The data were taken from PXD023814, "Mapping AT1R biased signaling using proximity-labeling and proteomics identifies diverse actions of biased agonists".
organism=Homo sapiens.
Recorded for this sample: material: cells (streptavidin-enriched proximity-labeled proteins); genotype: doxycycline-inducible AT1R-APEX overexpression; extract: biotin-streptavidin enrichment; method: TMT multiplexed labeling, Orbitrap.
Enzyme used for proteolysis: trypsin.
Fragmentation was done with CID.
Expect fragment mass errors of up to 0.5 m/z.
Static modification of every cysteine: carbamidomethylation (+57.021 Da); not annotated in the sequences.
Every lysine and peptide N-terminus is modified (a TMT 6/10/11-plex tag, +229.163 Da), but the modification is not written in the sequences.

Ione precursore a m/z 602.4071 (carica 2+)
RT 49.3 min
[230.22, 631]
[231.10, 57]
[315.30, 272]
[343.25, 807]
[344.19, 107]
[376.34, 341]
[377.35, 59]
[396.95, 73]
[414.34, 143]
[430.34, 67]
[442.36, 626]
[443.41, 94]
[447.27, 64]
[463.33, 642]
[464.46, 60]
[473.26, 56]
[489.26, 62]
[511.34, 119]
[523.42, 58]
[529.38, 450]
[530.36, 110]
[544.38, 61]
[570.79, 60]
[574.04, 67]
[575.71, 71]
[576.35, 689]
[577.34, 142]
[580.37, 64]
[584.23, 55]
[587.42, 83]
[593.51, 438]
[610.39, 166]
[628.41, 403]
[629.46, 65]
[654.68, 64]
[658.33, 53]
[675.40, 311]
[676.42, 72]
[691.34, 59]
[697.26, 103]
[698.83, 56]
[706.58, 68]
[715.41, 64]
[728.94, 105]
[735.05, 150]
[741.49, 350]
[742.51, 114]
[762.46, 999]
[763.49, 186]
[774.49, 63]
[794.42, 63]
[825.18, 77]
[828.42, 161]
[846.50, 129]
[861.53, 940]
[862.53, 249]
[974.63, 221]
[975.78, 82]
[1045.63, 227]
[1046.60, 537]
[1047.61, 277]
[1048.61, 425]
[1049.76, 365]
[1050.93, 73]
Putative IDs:
1. LSVVSLK 0.98
Calculated monoisotopic mass: 1202.8004 Da
Intensity explained: 44%
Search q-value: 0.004
Precursor neutral mass: 1202.800 Da
Ions assigned: [(861.53, "y6"), (343.25, "b1"), (576.35, "y3"), (529.38, "b3"), (593.51, "p-H2O++"), (628.41, "b4"), (376.34, "y1"), (675.40, "y4"), (315.30, "a1"), (862.53, "y6 isotope"), (610.39, "b4-H2O"), (828.42, "b6"), (577.34, "y3 isotope"), (511.34, "b3-H2O"), (530.36, "b3 isotope"), (676.42, "y4 isotope"), (430.34, "b2"), (629.46, "b4 isotope"), (715.41, "b5"), (774.49, "y5"), (489.26, "y2"), (377.35, "y1 isotope"), (658.33, "y4-NH3")]